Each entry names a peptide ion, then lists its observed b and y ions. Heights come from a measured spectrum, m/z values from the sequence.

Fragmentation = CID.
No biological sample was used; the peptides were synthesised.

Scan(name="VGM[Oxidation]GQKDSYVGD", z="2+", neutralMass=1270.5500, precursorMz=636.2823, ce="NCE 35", mz=[191.066,290.135,304.133,309.157,361.154,410.187,453.198,456.209,484.720,489.213,491.719,540.230,541.253,558.237,569.763,586.748,617.308,655.257,732.334,783.352,819.367,911.411,968.432,982.430,1081.498,1115.467,1138.520,1172.489], I=[5,20,4,1,3,1,5,1,1,25,61,4,100,13,27,10,10,1,12,16,12,3,19,100,31,1,1,1], assignment=["y2","y3","b3","b6++","b4","b8++","y4","y8++","y9++","b5","b9++","y5","b10++","y10++","b11++","y11++","b6","y6","b7","y7","b8","y8","y9","b9","b10","y10","b11","y11"])

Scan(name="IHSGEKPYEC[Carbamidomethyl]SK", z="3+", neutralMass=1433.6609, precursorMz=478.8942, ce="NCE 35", mz=[147.113,198.106,234.145,251.150,262.113,338.182,375.201,392.171,394.175,395.204,456.218,456.732,520.740,521.254,523.218,524.246,549.250,592.766,601.269,644.785,652.341,661.296,686.281,749.394,783.334,911.429,912.457,1040.472,1097.493,1288.563], I=[4,1,13,39,2,6,6,31,3,6,16,16,6,6,6,10,28,100,3,13,17,21,3,1,13,1,1,1,1,1], assignment=["y1","b4++","y2","b2","y4++","b3","b7++","y6++","y3","b4","y7++","b8++","y8++","b9++","y4","b5","y9++","y10++","b10++","b11++","b6","y11++","y5","b7","y6","y7","b8","y8","y9","b11"])

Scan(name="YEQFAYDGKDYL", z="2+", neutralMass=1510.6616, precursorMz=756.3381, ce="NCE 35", mz=[293.113,295.165,410.192,421.172,437.203,538.287,546.256,568.240,595.309,609.259,610.285,639.277,674.806,690.791,710.336,802.341,873.399,917.368,944.436,974.389,1091.504,1102.484,1217.511,1219.563,1348.606,1380.574], I=[13,5,2,19,1,10,1,13,16,10,16,39,6,50,100,39,73,9,36,5,31,10,18,12,1,5], assignment=["b2","y2","y3","b3","y7++","y4","y9++","b4","y5","b10++","y10++","b5","y11++","b11++","y6","b6","y7","b7","y8","b8","y9","b9","b10","y10","y11","b11"])

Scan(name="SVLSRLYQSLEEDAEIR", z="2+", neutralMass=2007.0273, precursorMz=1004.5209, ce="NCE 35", mz=[288.203,300.192,387.224,417.246,474.269,488.283,531.259,543.325,574.327,595.288,603.310,656.409,703.370,732.352,733.362,760.883,796.402,811.413,819.472,854.929,860.923,861.395,911.471,917.465,947.531,974.479,1034.563,1061.511,1147.647,1189.570,1276.690,1352.633,1405.732,1465.717,1520.759,1591.796,1621.818,1708.850,1720.839,1821.934,1833.923], I=[13,1,1,2,1,56,1,6,1,1,14,3,1,20,6,1,1,3,6,3,1,9,2,1,15,10,4,19,9,7,25,17,19,14,100,4,1,1,42,1,12], assignment=["y2","b3","b4","y3","b8++","y4","y9++","b5","b10++","y10++","y5","b6","b12++","y6","y12++","b13++","b14++","y13++","b7","y14++","b15++","y7","y15++","b16++","b8","y8","b9","y9","b10","y10","b11","y11","b12","y12","b13","b14","y13","y14","b15","y15","b16"])

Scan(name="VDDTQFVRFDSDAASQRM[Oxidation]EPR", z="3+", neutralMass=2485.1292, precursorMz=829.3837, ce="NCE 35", mz=[272.172,330.130,352.679,401.214,416.708,431.177,460.224,495.743,531.261,548.250,559.236,612.288,632.291,689.804,706.304,748.836,763.339,784.355,805.373,832.409,841.389,890.923,919.441,961.474,964.458,969.951,990.479,1028.487,1043.468,1079.011,1107.990,1108.542,1156.516,1176.543,1223.569,1263.575,1310.601,1378.602,1425.628,1496.665,1567.702,1654.734,1780.839,1782.793,1938.894], I=[38,1,1,1,1,1,1,1,45,2,1,1,25,2,2,1,4,2,1,1,1,1,1,3,1,6,1,1,2,1,100,100,2,1,23,1,1,1,31,1,1,1,1,1,1], assignment=["y2","b3","y5++","y3","y6++","b4","y7++","y8++","y9++","y4","b5","b10++","y11++","y12++","b6","b13++","y13++","b14++","b7","y6","y14++","y15++","y7","b8","y16++","b17++","y8","y17++","b18++","y18++","b19++","b9","b20++","y10","b10","y11","b11","y12","b12","b13","b14","b15","y15","b16","b17"])

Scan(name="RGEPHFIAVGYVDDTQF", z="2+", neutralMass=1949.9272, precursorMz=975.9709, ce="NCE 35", mz=[294.145,343.172,395.193,440.225,454.741,504.275,510.219,532.785,577.284,614.317,625.246,663.851,721.365,724.315,724.353,756.362,778.878,804.888,829.402,837.437,869.410,887.378,893.431,897.920,908.474,944.400,1007.542,1043.468,1064.564,1114.505,1227.589,1227.627,1326.695,1374.658,1441.722,1511.717,1556.749,1608.769,1657.797,1737.812,1785.855,1794.833], I=[2,11,3,1,5,3,2,9,13,5,3,7,16,30,30,1,46,1,21,75,1,5,50,1,47,23,100,14,17,19,37,37,30,4,16,1,17,16,7,1,1,1], assignment=["y2","b3","y3","b4","b8++","b9++","y4","b10++","b5","b11++","y5","b12++","b13++","y6","b6","y13++","b14++","y14++","b15++","b7","y15++","y7","b16++","y16++","b8","y8","b9","y9","b10","y10","y11","b11","b12","y12","b13","y13","b14","y14","b15","y15","b16","y16"])

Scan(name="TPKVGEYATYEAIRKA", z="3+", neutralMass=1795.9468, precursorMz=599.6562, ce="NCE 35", mz=[199.108,218.150,242.150,244.171,279.690,327.203,344.211,374.251,388.203,423.721,425.743,426.271,474.245,476.267,483.293,487.335,511.785,555.777,558.372,593.317,612.335,620.298,655.817,657.838,686.349,687.415,712.359,735.883,775.398,790.409,799.930,846.436,848.457,850.478,854.457,947.483,951.526,1022.563,1110.547,1185.626,1239.589,1310.626], I=[4,3,2,2,6,9,5,20,4,3,35,35,9,28,8,32,16,21,54,56,7,9,10,3,88,67,3,100,15,20,70,23,8,29,16,14,15,2,2,1,1,1], assignment=["b2","y2","b5++","y4++","y5++","b3","y6++","y3","b7++","b8++","y7++","b4","b9++","y8++","b5","y4","y9++","b10++","y5","y10++","b6","b11++","b12++","y11++","y12++","y6","b13++","y13++","b7","b14++","y14++","b8","y15++","y7","b15++","b9","y8","y9","b10","y10","b11","b12"])

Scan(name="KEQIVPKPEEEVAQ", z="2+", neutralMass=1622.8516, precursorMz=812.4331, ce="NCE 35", mz=[258.145,317.182,386.203,412.255,446.225,465.232,499.287,525.303,563.293,575.267,598.356,654.346,683.864,695.409,703.880,704.310,739.398,748.386,801.362,823.504,920.556,929.457,1026.510,1049.599,1125.579,1178.642,1238.663,1307.684,1366.721,1406.753,1477.790,1495.764], I=[5,1,2,1,1,1,13,1,4,1,87,6,4,7,30,30,57,34,19,10,2,4,100,5,22,4,5,5,3,9,9,3], assignment=["b2","y3","b3","b7++","y4","y8++","b4","b9++","y10++","y5","b5","b11++","y12++","b6","b12++","y6","b13++","y13++","y7","b7","b8","y8","y9","b9","y10","b10","y11","b11","y12","b12","b13","y13"])

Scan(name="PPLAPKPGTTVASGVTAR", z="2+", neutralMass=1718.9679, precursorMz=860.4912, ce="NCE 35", mz=[246.156,308.197,347.204,379.234,430.255,431.243,446.272,476.287,503.294,510.278,530.313,558.804,590.326,604.382,609.348,622.852,637.859,661.363,671.378,687.393,701.434,706.896,737.917,758.456,760.431,763.438,773.435,811.965,960.551,962.527,1019.548,1059.620,1116.601,1130.657,1217.689,1244.696,1274.710,1341.749,1373.779,1412.786,1474.826,1525.870,1545.864,1622.922], I=[1,8,1,40,1,1,1,1,2,1,1,7,2,20,1,5,1,6,12,2,1,11,4,1,3,14,1,45,2,5,5,2,100,3,1,6,1,86,2,9,1,5,2,2], assignment=["y2","b3","y3","b4","b9++","y9++","y4","b5","y5","y11++","b11++","y12++","y6","b6","b13++","y13++","b14++","y7","y14++","b15++","b7","y15++","b16++","b8","y8","y16++","b17++","y17++","b10","y10","y11","b11","y12","b12","b13","y13","b14","y14","b15","y15","b16","y16","b17","y17"])